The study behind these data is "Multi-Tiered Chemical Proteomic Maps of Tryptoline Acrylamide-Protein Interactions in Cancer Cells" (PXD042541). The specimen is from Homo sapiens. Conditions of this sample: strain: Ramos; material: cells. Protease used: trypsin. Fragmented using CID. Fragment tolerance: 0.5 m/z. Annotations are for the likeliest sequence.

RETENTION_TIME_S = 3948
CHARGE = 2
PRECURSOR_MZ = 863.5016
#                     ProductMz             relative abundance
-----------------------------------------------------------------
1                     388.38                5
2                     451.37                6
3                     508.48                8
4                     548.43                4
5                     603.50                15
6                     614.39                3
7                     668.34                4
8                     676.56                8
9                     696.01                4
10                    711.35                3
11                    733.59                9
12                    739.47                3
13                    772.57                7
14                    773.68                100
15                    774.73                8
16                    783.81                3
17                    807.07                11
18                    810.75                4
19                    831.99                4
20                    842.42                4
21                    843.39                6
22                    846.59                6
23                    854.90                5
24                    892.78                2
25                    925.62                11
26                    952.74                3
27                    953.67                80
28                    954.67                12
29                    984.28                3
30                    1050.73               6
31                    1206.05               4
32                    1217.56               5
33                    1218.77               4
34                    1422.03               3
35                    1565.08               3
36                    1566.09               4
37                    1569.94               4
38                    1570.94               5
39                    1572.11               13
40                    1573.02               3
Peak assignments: 451.37 y1 | 508.48 y2 | 676.56 y4 | 773.68 y5 | 1206.05 y6 | 603.50 y6++ | 733.59 y8++ | 807.07 y9++ | 953.67 b5 | 1050.73 b6 | 1218.77 b8 | 925.62 a5 | 774.73 y5 M+1 | 954.67 b5 M+1
Peptide call: [Acetyl]-AFMEK[TMTpro]PPAGK[TMTpro]
ID confidence: confident, 99%
Chemical formula: C67[13C]14H130N14[15N]4O20S
Theoretical neutral mass: 1724.9781 Da
Error: +6.1 ppm
Matched intensity: 71%
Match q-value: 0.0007
Organism: Homo sapiens
Order taken from the database: M3-E4, P7-A8